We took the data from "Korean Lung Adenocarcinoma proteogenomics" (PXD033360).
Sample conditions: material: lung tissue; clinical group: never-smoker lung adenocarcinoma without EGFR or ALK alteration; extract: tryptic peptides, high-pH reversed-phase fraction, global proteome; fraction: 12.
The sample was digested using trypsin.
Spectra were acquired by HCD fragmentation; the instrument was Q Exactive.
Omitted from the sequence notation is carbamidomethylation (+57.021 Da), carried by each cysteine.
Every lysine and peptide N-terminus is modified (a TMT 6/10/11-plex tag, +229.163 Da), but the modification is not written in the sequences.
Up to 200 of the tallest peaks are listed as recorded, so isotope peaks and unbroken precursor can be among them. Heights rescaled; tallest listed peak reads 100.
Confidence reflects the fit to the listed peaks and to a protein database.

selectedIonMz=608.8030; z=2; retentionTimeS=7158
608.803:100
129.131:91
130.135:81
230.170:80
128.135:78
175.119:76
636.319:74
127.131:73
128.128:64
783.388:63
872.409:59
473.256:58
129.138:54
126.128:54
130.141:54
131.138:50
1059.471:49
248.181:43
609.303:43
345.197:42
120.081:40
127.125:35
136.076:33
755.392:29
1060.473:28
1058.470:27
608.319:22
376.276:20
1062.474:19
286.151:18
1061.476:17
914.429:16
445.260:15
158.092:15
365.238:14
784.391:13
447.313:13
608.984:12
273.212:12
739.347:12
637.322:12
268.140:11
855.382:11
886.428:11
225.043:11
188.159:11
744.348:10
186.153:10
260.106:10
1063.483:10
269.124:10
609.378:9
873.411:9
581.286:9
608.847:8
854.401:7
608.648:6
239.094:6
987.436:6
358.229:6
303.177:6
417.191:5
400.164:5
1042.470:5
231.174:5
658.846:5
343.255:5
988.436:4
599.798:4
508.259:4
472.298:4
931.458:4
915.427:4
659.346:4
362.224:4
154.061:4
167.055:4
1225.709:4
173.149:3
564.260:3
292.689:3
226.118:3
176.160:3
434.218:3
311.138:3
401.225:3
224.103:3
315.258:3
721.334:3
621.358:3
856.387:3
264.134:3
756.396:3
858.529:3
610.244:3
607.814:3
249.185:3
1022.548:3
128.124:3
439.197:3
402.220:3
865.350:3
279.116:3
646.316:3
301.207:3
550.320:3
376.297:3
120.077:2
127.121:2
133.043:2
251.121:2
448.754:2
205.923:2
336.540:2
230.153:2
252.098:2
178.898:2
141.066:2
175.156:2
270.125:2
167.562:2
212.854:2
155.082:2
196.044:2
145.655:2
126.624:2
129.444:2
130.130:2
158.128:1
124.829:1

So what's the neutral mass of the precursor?
M = (m/z − 1.00728) × 2 = 1215.591 Da.

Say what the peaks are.
175.119 -> y1 +R; 303.177 -> y2 +Q; 434.218 -> y3 +M; 581.286 -> y4 +F; 744.348 -> y5 +Y; 872.409 -> y6 +Q; 345.197 -> b1 +D; 473.256 -> b2 +Q; 636.319 -> b3 +Y; 783.388 -> b4 +F; 914.429 -> b5 +M; 158.092 -> y1-NH3; 286.151 -> y2-NH3; 417.191 -> y3-NH3; 564.260 -> y4-NH3; 855.382 -> y6-NH3; 445.260 -> a2; 755.392 -> a4; 886.428 -> a5; 599.798 -> precursor-H2O++; 608.803 -> precursor++; 251.121 -> int. FM-CO; 260.106 -> int. MQ; 279.116 -> int. FM; 311.138 -> int. YF; 439.197 -> int. QYF; 120.081 -> Imm-F; 136.076 -> Imm-Y; 230.170 -> tag ion; 126.128 -> tag reporter; 127.121 -> tag reporter; 127.125 -> tag reporter; 127.131 -> tag reporter; 128.124 -> tag reporter; 128.128 -> tag reporter; 128.135 -> tag reporter; 129.131 -> tag reporter; 129.138 -> tag reporter; 130.130 -> tag reporter; 130.135 -> tag reporter; 130.141 -> tag reporter; 131.138 -> tag reporter; 231.174 -> tag ion iso1; 609.303 -> precursor++ iso1; 637.322 -> b3 iso1; 756.396 -> a4 iso1; 784.391 -> b4 iso1; 856.387 -> y6-NH3 iso1; 873.411 -> y6 iso1; 915.427 -> b5 iso1

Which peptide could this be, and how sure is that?
DQYFMQR
Estimated confidence: 0.99

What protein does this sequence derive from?
STE20-like serine/threonine-protein kinase (SLK, Q9H2G2), residues 1029 to 1035.